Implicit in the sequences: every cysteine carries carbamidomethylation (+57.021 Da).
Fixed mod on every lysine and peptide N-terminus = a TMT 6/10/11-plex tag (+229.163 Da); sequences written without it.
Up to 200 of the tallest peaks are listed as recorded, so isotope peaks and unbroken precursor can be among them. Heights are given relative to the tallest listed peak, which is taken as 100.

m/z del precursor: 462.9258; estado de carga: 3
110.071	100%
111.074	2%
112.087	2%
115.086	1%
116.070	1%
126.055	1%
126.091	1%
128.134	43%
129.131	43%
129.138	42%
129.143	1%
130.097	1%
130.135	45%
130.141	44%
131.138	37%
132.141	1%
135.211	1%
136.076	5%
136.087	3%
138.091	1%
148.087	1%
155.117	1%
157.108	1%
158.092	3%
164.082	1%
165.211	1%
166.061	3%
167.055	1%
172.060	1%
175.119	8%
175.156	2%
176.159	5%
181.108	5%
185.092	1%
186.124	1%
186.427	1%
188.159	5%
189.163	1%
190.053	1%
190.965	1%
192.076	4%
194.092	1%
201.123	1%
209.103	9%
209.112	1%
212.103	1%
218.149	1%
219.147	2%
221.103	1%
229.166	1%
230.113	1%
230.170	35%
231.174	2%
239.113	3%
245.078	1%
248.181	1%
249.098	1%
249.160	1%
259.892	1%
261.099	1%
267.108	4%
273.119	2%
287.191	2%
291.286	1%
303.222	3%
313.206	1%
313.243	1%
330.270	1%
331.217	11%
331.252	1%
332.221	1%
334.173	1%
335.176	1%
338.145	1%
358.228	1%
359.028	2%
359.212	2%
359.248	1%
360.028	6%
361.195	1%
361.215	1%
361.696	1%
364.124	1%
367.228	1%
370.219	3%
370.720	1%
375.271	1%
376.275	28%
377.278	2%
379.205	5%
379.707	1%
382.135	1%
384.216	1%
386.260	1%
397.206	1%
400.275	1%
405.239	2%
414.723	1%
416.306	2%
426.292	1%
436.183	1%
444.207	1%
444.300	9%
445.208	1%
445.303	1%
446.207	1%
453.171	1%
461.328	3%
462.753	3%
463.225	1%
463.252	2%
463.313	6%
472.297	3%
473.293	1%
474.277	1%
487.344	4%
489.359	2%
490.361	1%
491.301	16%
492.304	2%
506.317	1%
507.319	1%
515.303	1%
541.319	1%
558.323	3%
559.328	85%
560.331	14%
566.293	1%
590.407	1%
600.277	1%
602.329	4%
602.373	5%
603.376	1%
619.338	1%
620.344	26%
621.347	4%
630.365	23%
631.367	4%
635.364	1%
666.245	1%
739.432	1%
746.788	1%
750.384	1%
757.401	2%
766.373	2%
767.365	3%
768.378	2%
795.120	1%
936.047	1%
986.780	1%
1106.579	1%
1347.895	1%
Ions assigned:
376.275 → y1
491.301 → y2
620.344 → y3
757.401 → y4
379.205 → y4^2
414.723 → y5^2
331.217 → b1
444.300 → b2
559.328 → b3
630.365 → b4
384.216 → b5^2
359.248 → y1-17
473.293 → y2-18
474.277 → y2-17
602.329 → y3-18
426.292 → b2-18
541.319 → b3-18
303.222 → a1
416.306 → a2
602.373 → a4
181.108 → internal AH-28
209.103 → internal AH
239.113 → internal HE-28
245.078 → internal ED
249.098 → internal HE-18
267.108 → internal HE
338.145 → internal AHE
364.124 → internal HED-18
382.135 → internal HED
453.171 → internal DAHE
110.071 → imm H
230.170 → intact tag
128.134 → reporter
129.131 → reporter
129.138 → reporter
129.143 → reporter
130.135 → reporter
130.141 → reporter
131.138 → reporter
111.074 → imm H+i
132.141 → reporter+i
231.174 → intact tag+i
332.221 → b1+i
377.278 → y1+i
379.707 → y4^2+i
445.303 → b2+i
492.304 → y2+i
560.331 → b3+i
603.376 → a4+i
621.347 → y3+i
631.367 → b4+i
Rank 1: TLDAHEDK - 0.99
Calculated mass: 1385.7556 Da | Bonds covered: 7 of 7 | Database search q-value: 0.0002 | Organism: Homo sapiens | Precursor neutral mass: 1385.756 Da

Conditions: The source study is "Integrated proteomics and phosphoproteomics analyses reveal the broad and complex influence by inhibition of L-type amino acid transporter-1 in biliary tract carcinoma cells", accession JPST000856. Origin (species): Homo sapiens. Recorded for this sample: strain: KKU-213; material: biliary tract cancer cells; extract: whole proteome. enzyme=trypsin. What were the spectra measured on? Q Exactive.